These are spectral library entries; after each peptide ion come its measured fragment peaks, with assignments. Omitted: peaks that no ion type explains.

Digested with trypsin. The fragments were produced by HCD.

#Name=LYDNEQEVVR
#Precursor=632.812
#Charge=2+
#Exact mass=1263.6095
136.076 [1.00] imm Y;
175.118 [0.22] y1;
249.160 [0.65] a2;
251.105 [0.04] YD-CO internal;
274.187 [0.09] y2;
277.156 [0.08] b2;
279.097 [0.05] YD internal;
373.258 [0.11] y3;
392.181 [0.03] b3;
502.298 [0.10] y4;
613.339 [0.04] y5-NH3;
630.359 [0.26] y5;
759.396 [0.14] y6;
856.415 [0.03] y7-NH3;
873.442 [0.32] y7;
971.441 [0.12] y8-NH3;
988.472 [0.91] y8;
1134.506 [0.05] y9-NH3;
1151.535 [0.21] y9
$$$$
ID confidence: 0.99

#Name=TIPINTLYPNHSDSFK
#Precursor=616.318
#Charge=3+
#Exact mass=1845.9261
183.150 [0.49] IP-CO internal;
187.144 [1.00] a2;
198.088 [0.03] NT-H2O internal;
200.141 [0.03] IN-CO internal;
211.145 [0.17] IP internal;
215.140 [0.15] b2;
216.098 [0.11] NT internal;
228.135 [0.10] IN internal;
277.156 [0.03] y2-NH3;
294.181 [0.21] y2;
311.173 [0.07] INT-H2O internal;
325.187 [0.14] PIN internal;
329.183 [0.10] INT internal;
381.215 [0.07] y3;
407.267 [0.06] b4-H2O;
426.236 [0.09] PINT internal;
457.704 [0.03] y8-NH3++;
466.219 [0.05] y8++;
496.239 [0.05] y4;
521.310 [0.05] b5-H2O;
539.322 [0.05] b5;
547.752 [0.08] y9++;
583.274 [0.05] y5;
604.293 [0.03] y10++;
720.334 [0.07] y6;
834.378 [0.04] y7;
914.410 [0.07] y8-NH3;
931.429 [0.50] y8;
1094.486 [0.22] y9;
1207.581 [0.05] y10;
1308.635 [0.04] y11;
1422.682 [0.06] y12
$$$$
ID confidence: 0.99